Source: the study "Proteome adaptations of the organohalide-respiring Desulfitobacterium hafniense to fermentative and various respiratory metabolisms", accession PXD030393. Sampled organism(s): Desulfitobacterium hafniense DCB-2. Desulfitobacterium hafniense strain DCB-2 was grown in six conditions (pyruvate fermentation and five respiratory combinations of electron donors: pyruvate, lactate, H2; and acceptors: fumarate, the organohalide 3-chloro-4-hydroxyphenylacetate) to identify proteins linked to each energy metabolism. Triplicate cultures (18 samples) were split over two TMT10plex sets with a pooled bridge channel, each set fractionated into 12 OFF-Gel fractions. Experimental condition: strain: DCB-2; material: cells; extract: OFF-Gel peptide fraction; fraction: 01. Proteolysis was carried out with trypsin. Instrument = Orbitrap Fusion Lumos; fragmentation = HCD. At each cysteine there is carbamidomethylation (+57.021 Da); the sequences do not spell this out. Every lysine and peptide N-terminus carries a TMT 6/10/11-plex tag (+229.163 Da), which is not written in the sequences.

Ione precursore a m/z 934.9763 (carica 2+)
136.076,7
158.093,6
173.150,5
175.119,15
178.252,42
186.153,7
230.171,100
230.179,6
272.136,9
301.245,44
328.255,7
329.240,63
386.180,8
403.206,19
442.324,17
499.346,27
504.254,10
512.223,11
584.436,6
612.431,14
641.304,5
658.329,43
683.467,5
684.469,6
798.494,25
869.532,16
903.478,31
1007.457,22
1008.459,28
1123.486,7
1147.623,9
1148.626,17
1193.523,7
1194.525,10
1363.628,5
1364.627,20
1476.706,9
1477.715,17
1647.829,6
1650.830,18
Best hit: VIGLADAYDAM[Oxidation]TNNR - 99%
Mods: oxidation on M11 | Theoretical neutral mass: 1867.9301 Da | Precursor error: +4.2 ppm | Bonds covered: 11 of 14 | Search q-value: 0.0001
Ions assigned: Y immonium 136.076, y1-NH3 158.093, y1 175.119, whole tag 230.171, y2-NH3 272.136, a1 301.245, b1 329.240, y3-NH3 386.180, y3 403.206, b2 442.324, b3 499.346, y4 504.254, a4 584.436, b4 612.431, y6-CH4SO 658.329, b5 683.467, b6 798.494, b7 869.532, y9-CH4SO 1007.457, y9-CH4SO iso1 1008.459, b9 1147.623, y11-CH4SO 1193.523, y11-CH4SO iso1 1194.525, y13-CH4SO 1363.628, y14-CH4SO 1476.706